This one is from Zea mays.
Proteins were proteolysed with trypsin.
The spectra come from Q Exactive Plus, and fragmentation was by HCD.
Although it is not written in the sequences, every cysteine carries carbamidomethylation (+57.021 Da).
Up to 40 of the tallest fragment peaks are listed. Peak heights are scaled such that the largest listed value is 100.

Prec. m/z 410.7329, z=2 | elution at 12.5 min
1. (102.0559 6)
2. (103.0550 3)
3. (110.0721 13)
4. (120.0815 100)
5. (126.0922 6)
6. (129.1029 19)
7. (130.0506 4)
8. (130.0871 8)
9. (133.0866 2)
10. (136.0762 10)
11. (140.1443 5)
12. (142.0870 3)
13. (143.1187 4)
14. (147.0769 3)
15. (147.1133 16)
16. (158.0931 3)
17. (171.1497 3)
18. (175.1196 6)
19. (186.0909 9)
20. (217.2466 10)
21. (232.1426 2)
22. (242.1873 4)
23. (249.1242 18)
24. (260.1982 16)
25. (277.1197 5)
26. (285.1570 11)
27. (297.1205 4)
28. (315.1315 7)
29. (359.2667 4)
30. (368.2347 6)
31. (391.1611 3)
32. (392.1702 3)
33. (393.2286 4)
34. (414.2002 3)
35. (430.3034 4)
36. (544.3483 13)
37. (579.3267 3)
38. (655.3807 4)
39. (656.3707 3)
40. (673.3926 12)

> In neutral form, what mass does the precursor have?
It comes to 819.451 Da, via (m/z − 1.00728) × 2.

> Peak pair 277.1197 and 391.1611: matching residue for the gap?
The gap comes to 114.0414. The residue that fits is asparagine (N), residue mass 114.0429.

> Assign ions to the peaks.
y1 +K = 147.11; y2 +L = 260.20; y3 +V = 359.27; y4 +A = 430.30; y5 +N = 544.35; y6 +E = 673.39; b2 +FE = 277.12; b3 +N = 391.16; y1-H2O = 129.10; y1-NH3 = 130.09; y2-H2O = 242.19; y6-H2O = 655.38; y6-NH3 = 656.37; a2 = 249.12; internal NA-CO = 158.09; internal NA = 186.09; internal NAV = 285.16; internal ENA-H2O = 297.12; internal ENA = 315.13; internal ENAV = 414.20; immonium E = 102.06; immonium F = 120.08

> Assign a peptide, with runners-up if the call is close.
FENAVLK
Match confidence: 99%

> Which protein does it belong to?
UDP-sugar pyrophosphorylase (USP_2, A0A3L6EAY7), residues 13 to 19 (shared; other genes: 7).